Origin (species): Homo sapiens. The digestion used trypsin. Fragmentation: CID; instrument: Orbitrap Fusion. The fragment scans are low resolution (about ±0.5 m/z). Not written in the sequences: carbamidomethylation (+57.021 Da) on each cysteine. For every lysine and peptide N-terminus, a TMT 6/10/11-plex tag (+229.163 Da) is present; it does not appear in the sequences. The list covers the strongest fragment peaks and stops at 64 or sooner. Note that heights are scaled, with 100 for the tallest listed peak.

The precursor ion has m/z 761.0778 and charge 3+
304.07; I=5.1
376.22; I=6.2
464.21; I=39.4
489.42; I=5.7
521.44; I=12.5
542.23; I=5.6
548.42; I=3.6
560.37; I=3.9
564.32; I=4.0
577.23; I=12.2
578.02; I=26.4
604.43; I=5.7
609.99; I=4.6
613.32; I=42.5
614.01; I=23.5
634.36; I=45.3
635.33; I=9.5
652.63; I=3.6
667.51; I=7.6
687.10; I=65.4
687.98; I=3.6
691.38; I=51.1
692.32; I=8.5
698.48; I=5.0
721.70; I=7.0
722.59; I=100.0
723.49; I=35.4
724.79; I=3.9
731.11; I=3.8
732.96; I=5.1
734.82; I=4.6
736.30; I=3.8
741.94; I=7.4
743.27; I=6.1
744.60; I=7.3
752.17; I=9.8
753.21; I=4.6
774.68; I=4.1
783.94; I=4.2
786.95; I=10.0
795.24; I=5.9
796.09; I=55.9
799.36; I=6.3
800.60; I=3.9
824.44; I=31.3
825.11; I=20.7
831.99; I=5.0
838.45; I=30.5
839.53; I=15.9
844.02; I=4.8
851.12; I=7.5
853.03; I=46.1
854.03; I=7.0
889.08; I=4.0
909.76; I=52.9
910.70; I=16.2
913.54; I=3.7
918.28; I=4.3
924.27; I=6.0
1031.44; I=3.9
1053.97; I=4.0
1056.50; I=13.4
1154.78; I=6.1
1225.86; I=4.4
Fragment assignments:
464.21: y3+ +CER
577.23: y4+ +L
634.36: y5+ +G
691.38: y6+ +G
838.45: y7+ +F
1056.50: y9+ +FA
564.32: y10++ +A
741.94: y13++ +LEL
521.44: b8++
1154.78: b9+ +L
578.02: b9++
1225.86: b10+ +A
613.32: b10++
687.10: b11++ +F
722.59: b12++ +A
796.09: b13++ +F
824.44: b14++ +G
853.03: b15++ +G
909.76: b16++ +L
560.37: y4-NH3+
604.43: b10-H2O++
786.95: b13-H2O++
844.02: b15-H2O++
635.33: y5+ isotope
692.32: y6+ isotope
839.53: y7+ isotope
Suggested sequence: QLASGLLELAFAFGGLCER
ID confidence: 0.99
PTMs: only the fixed ones; Share of listed intensity explained: 72%; Bonds covered: 10 of 18; Measured neutral mass: 2280.212 Da; Order not shown by the fragments: Q1-L6, L7-E8, C17-R19